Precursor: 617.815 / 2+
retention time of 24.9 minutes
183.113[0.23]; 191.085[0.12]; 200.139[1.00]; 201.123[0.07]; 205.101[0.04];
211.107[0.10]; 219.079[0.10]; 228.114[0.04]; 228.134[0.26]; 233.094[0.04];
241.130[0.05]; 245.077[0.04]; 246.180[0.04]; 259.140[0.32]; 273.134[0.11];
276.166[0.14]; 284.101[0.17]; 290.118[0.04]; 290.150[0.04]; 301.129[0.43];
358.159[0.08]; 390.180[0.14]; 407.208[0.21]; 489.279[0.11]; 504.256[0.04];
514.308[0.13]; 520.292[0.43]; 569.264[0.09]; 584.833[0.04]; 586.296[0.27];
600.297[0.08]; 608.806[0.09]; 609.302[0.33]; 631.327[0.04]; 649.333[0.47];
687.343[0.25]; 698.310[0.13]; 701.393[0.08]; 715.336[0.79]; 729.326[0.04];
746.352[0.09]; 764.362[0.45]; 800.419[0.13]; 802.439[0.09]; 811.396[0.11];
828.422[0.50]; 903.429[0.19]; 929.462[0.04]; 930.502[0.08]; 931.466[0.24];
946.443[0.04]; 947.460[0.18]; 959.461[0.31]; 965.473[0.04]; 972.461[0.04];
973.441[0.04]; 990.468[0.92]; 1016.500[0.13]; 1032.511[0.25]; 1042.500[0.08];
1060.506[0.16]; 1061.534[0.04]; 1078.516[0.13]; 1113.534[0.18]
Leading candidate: NLSRDEIMTR
Chance of being right: 0.99
Chemical formula: C49H87N17O18S | Theoretical neutral mass: 1233.6136 Da | Share of listed intensity explained: 76% | Cleavages seen: 7 of 9 | Protein match: Letm1 RBD domain-containing protein (LMXM_21_1555, E9AVE2) | Protein positions: 282-291 | Organism: Leishmania mexicana | Measured neutral mass: 1233.615 Da | Order taken from the database: N1-L2, S3-R4
Ion assignments:
- y2 +TR, 276.166
- y3 +M, 407.208
- y4 +I, 520.292
- y5 +E, 649.333
- y6 +D, 764.362
- y8^2 +SR, 504.256
- b2 +NL, 228.134
- b5 +SRD, 586.296
- b6 +E, 715.336
- b7 +I, 828.422
- b8 +M, 959.461
- b9 +T, 1060.506
- y2-NH3, 259.140
- y3-NH3, 390.180
- y5-H2O, 631.327
- y6-H2O, 746.352
- y7-NH3, 903.429
- y8-NH3, 990.468
- b2-NH3, 211.107
- b5-NH3, 569.264
- b6-NH3, 698.310
- b7-NH3, 811.396
- b9-H2O, 1042.500
- a2, 200.139
- a6, 687.343
- a8, 931.466
- a9, 1032.511
- p-H2O^2, 608.806
- p-NH3^2, 609.302
- int. LS-H2O, 183.113
- int. LS, 201.123
- int. MT-CO, 205.101
- int. MT, 233.094
- int. DE, 245.077
- int. DEI, 358.159

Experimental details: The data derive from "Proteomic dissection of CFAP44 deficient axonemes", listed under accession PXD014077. Origin (species): Leishmania mexicana MHOM/GT/2001/U1103. Conditions of this sample: strain: MHOM/GT/2001/U1103 Cas9 T7; material: flagellar skeletons (axonemes) of promastigotes; genotype: parental (Cas9 T7); extract: detergent- and salt-insoluble flagellar skeleton fraction. The protease used was trypsin. Instrument: Q Exactive, HCD.